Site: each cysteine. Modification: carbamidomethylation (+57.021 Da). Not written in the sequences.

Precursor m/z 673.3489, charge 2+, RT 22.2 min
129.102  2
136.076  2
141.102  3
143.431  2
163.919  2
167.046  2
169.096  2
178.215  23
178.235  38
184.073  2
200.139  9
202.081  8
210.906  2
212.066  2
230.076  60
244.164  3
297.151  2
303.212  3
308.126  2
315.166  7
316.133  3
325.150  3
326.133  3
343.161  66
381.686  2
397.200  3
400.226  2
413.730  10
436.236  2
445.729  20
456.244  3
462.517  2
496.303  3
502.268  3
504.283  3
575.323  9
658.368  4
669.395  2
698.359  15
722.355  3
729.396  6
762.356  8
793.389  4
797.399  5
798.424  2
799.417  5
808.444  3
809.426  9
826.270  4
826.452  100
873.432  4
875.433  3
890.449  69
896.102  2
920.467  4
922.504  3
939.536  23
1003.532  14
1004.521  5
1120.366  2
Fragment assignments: y1-H2O 129.10 | int. PA-CO 141.10 | int. PA 169.10 | a2 202.08 | b2-H2O 212.07 | b2 230.08 | y2 303.21 | a3 315.17 | int. PAM(ox) 316.13 | b3-H2O 325.15 | b3-NH3 326.13 | b3 343.16 | y7^2+ 397.20 | y3-NH3 400.23 | y8-CH4SO^2+ 413.73 | y8^2+ 445.73 | b4 456.24 | y9^2+ 502.27 | y4 504.28 | y5 575.32 | y6 722.36 | y7-CH4SO 729.40 | y7 793.39 | y8-CH4SO 826.45 | y8-NH3 873.43 | y8 890.45 | y9-CH4SO 939.54 | y9 1003.53
Call: NDILPAM(ox)ASNRK [firm]
Mods: oxidation on M7
Formula: C55H96N18O19S
Monoisotopic mass: 1344.6820 Da
Precursor mass error: +0.9 ppm
Matched intensity: 71%
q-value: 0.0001

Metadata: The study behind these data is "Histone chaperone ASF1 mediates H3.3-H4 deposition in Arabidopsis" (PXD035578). organism=Arabidopsis thaliana. Sample conditions: strain: Col-0; method: IP-MS, 140 min gradient, Orbitrap. The sample was digested using trypsin. Fragmentation by HCD.